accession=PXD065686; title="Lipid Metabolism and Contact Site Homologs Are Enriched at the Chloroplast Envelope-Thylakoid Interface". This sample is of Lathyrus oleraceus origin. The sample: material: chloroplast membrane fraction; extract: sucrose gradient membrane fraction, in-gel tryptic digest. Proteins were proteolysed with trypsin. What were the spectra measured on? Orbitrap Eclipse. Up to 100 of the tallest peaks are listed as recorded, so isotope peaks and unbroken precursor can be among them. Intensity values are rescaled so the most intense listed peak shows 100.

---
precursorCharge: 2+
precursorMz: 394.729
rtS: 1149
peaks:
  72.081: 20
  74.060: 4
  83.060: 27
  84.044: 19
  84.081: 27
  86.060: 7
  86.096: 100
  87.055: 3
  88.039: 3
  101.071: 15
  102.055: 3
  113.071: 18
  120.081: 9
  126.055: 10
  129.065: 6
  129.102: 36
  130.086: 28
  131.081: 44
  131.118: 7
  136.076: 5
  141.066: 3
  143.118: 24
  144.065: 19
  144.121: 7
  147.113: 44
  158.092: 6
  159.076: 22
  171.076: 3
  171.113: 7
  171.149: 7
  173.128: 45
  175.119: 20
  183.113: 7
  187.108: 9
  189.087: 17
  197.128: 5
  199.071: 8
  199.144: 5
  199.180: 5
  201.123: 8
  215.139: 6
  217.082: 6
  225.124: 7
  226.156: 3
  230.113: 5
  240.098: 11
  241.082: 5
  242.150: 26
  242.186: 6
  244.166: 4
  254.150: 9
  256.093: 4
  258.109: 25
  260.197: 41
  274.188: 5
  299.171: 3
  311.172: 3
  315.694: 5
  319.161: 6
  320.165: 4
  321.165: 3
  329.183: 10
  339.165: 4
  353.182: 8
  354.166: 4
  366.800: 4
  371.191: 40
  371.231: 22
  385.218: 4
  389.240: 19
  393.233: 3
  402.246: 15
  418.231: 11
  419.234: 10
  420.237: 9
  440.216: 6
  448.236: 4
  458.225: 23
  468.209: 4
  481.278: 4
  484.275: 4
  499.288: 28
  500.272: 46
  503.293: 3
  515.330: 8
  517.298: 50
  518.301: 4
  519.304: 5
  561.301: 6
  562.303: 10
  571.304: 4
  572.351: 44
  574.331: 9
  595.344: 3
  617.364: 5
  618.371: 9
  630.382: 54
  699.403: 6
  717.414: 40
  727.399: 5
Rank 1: ASLQEIK
P(correct): 0.99
Mods: none; Molecular formula: C34H61N9O12; Matched intensity: 64%; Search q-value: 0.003; Observed mass: 787.443 Da; Stretches of unproven order: none
Ion assignments: [(84.044, "imm. E-H2O"), (84.081, "imm. K-NH3"), (86.096, "imm. L/I"), (101.071, "imm. Q"), (102.055, "imm. E"), (129.102, "y1-H2O"), (130.086, "y1-NH3"), (131.081, "a2"), (141.066, "b2-H2O"), (147.113, "y1"), (159.076, "b2"), (173.128, "int(SL-CO)"), (183.113, "int(SL-H2O)"), (201.123, "int(SL)"), (230.113, "int(QE-CO)"), (240.098, "int(QE-H2O)"), (242.150, "int(LQ)"), (242.186, "y2-H2O"), (244.166, "a3"), (254.150, "b3-H2O"), (258.109, "int(QE)"), (260.197, "y2"), (311.172, "int(SLQ-H2O)"), (315.694, "y5++"), (329.183, "int(SLQ)"), (353.182, "int(LQE-H2O)"), (371.191, "int(LQE)"), (371.231, "y3-H2O"), (389.240, "y3"), (458.225, "int(SLQE)"), (484.275, "int(LQEI)"), (499.288, "y4-H2O"), (500.272, "y4-NH3"), (517.298, "y4"), (518.301, "y4 M+1"), (630.382, "y5"), (699.403, "y6-H2O"), (717.414, "y6")]